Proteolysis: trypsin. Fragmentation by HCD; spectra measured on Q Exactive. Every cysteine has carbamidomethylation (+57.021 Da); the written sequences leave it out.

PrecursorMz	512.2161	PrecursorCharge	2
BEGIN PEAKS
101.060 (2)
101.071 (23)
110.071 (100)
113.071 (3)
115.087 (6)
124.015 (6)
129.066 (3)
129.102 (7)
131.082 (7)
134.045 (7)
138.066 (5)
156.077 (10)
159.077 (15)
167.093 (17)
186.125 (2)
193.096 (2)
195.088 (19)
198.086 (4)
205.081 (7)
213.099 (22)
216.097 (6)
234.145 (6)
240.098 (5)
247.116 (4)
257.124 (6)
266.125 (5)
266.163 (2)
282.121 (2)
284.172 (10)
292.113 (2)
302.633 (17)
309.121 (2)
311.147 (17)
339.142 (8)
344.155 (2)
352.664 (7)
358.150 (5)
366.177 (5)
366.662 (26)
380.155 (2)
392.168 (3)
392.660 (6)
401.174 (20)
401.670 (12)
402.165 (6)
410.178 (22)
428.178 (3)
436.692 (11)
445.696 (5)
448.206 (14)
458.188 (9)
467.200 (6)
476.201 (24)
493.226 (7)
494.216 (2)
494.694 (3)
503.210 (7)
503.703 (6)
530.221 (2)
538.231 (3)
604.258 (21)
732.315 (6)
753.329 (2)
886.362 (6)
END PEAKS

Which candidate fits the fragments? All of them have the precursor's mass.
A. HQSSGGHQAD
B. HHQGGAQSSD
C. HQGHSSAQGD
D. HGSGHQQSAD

D - HGSGHQQSAD. Matches among the b and y ions: 6 for A, 3 for B, 4 for C and 14 for D.

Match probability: 0.99
Fragment matches: imm. Q = 101.071, imm. H = 110.071, internal SA-CO = 131.082, y1 = 134.045, internal SA = 159.077, a2 = 167.093, b2 = 195.088, internal QS-H2O = 198.086, y2 = 205.081, internal QS = 216.097, internal QQ = 257.124, internal HQ = 266.125, b3 = 282.121, y3 = 292.113, b6++ = 302.633, a4 = 311.147, b4 = 339.142, internal QQS = 344.155, b7-NH3++ = 358.150, b7++ = 366.662, b8-H2O++ = 401.174, y4-H2O = 402.165, b8++ = 410.178, b9-H2O++ = 436.692, b9++ = 445.696, a5 = 448.206, b5-H2O = 458.188, b5 = 476.201, parent-H2O++ = 503.210, parent-NH3++ = 503.703, y5-H2O = 530.221, b6 = 604.258, b7 = 732.315, y9 = 886.362